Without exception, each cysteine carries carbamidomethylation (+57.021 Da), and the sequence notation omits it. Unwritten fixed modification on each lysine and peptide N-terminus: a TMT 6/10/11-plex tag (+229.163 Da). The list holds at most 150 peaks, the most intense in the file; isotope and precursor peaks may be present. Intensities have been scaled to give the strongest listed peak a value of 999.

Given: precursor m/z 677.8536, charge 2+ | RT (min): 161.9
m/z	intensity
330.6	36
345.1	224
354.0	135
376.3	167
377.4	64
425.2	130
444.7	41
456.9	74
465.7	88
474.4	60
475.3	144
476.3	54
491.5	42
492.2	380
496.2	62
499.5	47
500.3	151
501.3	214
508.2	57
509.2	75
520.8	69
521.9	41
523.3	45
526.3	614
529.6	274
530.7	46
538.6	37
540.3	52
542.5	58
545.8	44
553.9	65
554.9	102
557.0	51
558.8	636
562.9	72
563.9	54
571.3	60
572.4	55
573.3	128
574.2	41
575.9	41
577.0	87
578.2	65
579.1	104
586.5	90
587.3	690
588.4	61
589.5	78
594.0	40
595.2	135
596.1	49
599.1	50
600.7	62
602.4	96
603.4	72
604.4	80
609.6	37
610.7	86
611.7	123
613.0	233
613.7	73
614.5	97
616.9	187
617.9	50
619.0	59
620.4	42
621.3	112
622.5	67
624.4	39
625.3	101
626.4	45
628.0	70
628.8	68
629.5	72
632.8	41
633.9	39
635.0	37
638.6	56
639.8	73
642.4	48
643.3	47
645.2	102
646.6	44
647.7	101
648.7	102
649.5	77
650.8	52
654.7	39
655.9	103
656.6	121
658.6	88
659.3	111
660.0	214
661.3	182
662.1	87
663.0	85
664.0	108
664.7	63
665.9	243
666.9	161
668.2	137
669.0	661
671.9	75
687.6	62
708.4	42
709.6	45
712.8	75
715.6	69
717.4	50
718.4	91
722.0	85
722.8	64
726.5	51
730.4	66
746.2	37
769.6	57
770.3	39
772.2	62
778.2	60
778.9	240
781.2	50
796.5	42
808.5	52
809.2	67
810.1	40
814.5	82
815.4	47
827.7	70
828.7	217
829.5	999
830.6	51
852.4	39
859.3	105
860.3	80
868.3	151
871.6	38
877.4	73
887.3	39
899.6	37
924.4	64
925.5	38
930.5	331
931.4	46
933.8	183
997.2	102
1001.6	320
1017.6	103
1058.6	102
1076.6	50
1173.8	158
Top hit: LSVNSVTAGDY
Confidence: very high, 99%
Other possibilities: nothing close
Elemental formula: C56[13C]4H96N13[15N]O21; Mass error: -3.9 ppm; Explained intensity: 24%; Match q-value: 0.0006; Measured neutral mass: 1353.693 Da; Residues whose order the peaks leave open: L1-S5
Annotated peaks: 829.5 b(6)+, 669.0 precursor-H2O++, 526.3 y(5)+, 930.5 b(7)+, 1001.6 b(8)+, 501.3 a(3)+, 1173.8 b(10)+, 354.0 y(3)+, 425.2 y(4)+, 1058.6 b(9)+, 625.3 y(6)+, 730.4 b(5)+, 508.2 y(5)-H2O+, 830.6 b(6)+ 13C, 931.4 b(7)+ 13C

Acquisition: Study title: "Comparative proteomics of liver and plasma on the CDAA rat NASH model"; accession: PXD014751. The sample comes from Rattus norvegicus. Sample details: strain: Han Wistar (RjHan:WI); time: 12 weeks on diet; diet: CDAA and CSAA animals mixed in one TMT plex. Proteins were digested with trypsin. Recorded with CID fragmentation (instrument: Orbitrap Fusion Lumos). Fragment tolerance: 0.5 m/z.